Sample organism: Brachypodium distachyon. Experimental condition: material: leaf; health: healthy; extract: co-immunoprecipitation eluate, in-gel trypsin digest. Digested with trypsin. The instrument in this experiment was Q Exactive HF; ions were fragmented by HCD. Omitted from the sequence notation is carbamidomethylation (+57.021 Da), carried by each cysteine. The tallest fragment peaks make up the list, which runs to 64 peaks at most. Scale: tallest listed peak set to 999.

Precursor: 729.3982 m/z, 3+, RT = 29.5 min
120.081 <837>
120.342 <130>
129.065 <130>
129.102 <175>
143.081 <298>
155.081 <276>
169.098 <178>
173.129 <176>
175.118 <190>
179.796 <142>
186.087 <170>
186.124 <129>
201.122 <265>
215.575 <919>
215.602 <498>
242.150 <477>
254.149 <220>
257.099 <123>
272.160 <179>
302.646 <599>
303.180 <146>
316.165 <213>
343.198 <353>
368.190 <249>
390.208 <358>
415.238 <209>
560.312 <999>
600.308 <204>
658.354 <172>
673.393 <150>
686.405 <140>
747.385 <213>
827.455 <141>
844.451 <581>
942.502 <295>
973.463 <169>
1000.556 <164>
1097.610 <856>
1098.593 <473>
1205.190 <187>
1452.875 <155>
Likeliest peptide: AAVTPAFVGQFPGVNGLGISGAR [99%]
Mods: none
Chemical formula: C99H156N28O28
Monoisotopic mass: 2185.1644 Da
Matched intensity: 63%
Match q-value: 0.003
Residues whose order the peaks leave open: P5-F7, V8-Q10, G13-V14, N15-G16, G18-I19, G21-A22
Interpreted peaks: 560.31: y6, 1097.61: y12, 120.08: F immonium, 844.45: y9, 242.15: b3, 390.21: y4, 343.20: b4, 143.08: b2, 942.50: b10, 155.08: int(PG), 201.12: int(VT), 368.19: int(PGVN), 254.15: int(PGV), 316.17: int(PAF), 175.12: y1, 272.16: int(AVT), 169.10: int(PA), 173.13: int(VT-CO), 658.35: b7, 186.09: int(GQ), 1000.56: y11, 673.39: y7, 303.18: y3, 129.07: int(GA)